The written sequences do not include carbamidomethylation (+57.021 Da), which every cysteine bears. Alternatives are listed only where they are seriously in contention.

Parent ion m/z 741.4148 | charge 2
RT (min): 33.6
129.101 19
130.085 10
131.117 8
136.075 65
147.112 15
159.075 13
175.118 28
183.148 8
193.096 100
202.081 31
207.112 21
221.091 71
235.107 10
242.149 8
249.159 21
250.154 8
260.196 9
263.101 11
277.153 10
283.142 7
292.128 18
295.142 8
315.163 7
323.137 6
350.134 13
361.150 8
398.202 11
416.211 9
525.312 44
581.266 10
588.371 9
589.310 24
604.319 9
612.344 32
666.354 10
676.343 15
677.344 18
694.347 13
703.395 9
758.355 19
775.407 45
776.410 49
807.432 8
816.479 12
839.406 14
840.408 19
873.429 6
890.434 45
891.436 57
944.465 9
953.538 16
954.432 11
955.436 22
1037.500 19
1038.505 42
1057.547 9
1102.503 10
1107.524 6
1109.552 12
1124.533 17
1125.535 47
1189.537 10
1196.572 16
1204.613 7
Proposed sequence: SNITIHLDSGALLK
Est. probability: 0.99
Alternative assignments: none
Mass error: -6.7 ppm
Share of listed intensity explained: 14%
Cleavages seen: 10 of 13
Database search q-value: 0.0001
From protein: Polygalacturonase-like protein Glycoside hydrolase family 28 (Fjoh_4088, A5FCH6)
Position in protein: 73-86
Neutral mass: 1480.815 Da
Ion assignments: [(129.101, "y1-H2O"), (130.085, "y1-NH3"), (147.112, "y1"), (202.081, "b2"), (260.196, "y2"), (315.163, "b3"), (398.202, "b4-H2O"), (416.211, "b4"), (588.371, "y6"), (666.354, "b6"), (703.395, "y7"), (816.479, "y8"), (953.538, "y9"), (1109.552, "b11")]
Another precursor seems to contribute: GYASFDYSPIGM[Oxidation]R [z=2] - y1 175.118, b2 221.091, b3 292.128, y5 589.310, y6 676.343, y7 839.406, y8 954.432

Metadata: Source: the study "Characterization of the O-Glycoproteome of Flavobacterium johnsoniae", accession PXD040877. Sample source (organism): Flavobacterium johnsoniae UW101. Conditions of this sample: strain: UW101; material: soluble fraction; extract: SDS-PAGE gel bands, trypsin digest. The protein sample was treated with trypsin for digestion. For these measurements the instrument was Orbitrap Fusion Lumos.